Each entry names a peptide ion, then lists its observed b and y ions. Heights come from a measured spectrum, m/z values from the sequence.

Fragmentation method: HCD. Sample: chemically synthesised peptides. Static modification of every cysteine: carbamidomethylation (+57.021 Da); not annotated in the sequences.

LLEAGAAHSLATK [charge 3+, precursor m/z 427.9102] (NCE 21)
147.113 0.04 y1;
227.175 0.24 b2;
248.160 0.01 y2;
319.198 0.01 y3;
356.218 0.03 b3;
364.208 0.02 y7^2;
428.238 0.55 y9^2;
463.756 0.23 y10^2;
528.278 1.00 y11^2;
584.820 0.32 y12^2;
656.373 0.04 y6;
727.410 0.03 y7;
855.468 0.03 y9;
926.505 0.01 y10

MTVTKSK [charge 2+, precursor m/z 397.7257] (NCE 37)
147.113 0.69 y1;
233.095 0.21 b2;
234.145 1.00 y2;
362.240 0.57 y3;
463.287 0.93 y4;
562.356 0.43 y5;
663.404 0.45 y6

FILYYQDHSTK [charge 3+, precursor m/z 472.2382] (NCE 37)
147.113 0.49 y1;
248.160 0.37 y2;
261.160 0.41 b2;
335.193 0.34 y3;
439.704 0.09 y7^2;
472.251 0.97 y4;
587.278 0.38 y5;
715.337 0.30 y6;
878.400 1.00 y7;
1041.464 0.30 y8

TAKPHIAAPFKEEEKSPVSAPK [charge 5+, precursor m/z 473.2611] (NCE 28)
147.113 0.14 y1;
173.092 0.13 b2;
244.166 0.41 y2;
251.155 0.14 y5^2;
268.153 0.12 b5^2;
299.682 0.38 y6^2;
315.203 0.05 y3;
324.695 0.17 b6^2;
343.198 0.12 y7^2;
360.214 0.15 b7^2;
395.732 0.27 b8^2;
402.235 0.54 y4;
444.259 0.06 b9^2;
474.258 1.00 b13^3;
501.303 0.16 y5;
517.272 0.15 b14^3;
517.793 0.08 b10^2;
524.947 0.28 y14^3;
535.299 0.31 b5;
548.626 0.12 y15^3;
559.970 0.13 b15^3;
572.305 0.18 y16^3;
588.981 0.08 b16^3;
598.356 0.26 y6;
600.809 0.15 y11^2;
610.000 0.05 y17^3;
655.686 0.05 y18^3;
664.856 0.06 y12^2;
685.388 0.07 y7;
688.037 0.06 y19^3;
775.404 0.07 b14^2;
786.917 0.12 y14^2;
790.457 0.06 b8;
857.954 0.03 y16^2

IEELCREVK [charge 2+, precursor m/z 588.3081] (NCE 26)
243.134 0.69 b2;
246.181 0.85 y2;
372.177 0.35 b3;
402.723 0.04 y6^2;
465.721 0.18 b7^2;
467.245 0.91 y7^2;
485.261 0.04 b4;
515.255 0.04 b8^2;
531.325 0.09 y4;
531.766 0.75 y8^2;
691.356 0.30 y5;
801.392 0.09 b6;
804.440 0.36 y6;
930.435 1.00 b7;
933.482 0.88 y7;
1029.503 0.73 b8;
1062.525 0.24 y8

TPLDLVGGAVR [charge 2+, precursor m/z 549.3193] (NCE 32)
175.119 0.11 y1;
199.108 0.32 b2;
274.187 0.02 y2;
279.672 0.01 y6^2;
312.192 0.15 b3;
336.214 0.01 y7^2;
345.224 0.02 y3;
402.246 0.11 y4;
427.219 0.37 b4;
450.269 0.01 y9^2;
459.267 1.00 y5;
498.795 0.48 y10^2;
540.303 0.23 b5;
558.336 0.81 y6;
639.371 0.03 b6;
671.420 0.52 y7;
696.393 0.01 b7;
753.414 0.01 b8;
786.447 0.96 y8;
824.451 0.01 b9;
899.531 0.54 y9;
923.520 0.01 b10;
996.584 0.05 y10

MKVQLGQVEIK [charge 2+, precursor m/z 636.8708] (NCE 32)
147.113 0.25 y1;
260.143 0.57 b2;
260.197 0.33 y2;
359.211 0.46 b3;
389.239 0.13 y3;
487.270 0.04 b4;
488.308 0.10 y4;
507.276 0.03 b9^2;
571.351 0.29 y10^2;
600.354 0.09 b5;
657.375 0.03 b6;
673.388 0.59 y6;
785.434 0.07 b7;
786.472 0.51 y7;
884.502 0.07 b8;
914.531 0.55 y8;
1013.599 1.00 y9;
1126.629 0.07 b10;
1141.694 0.07 y10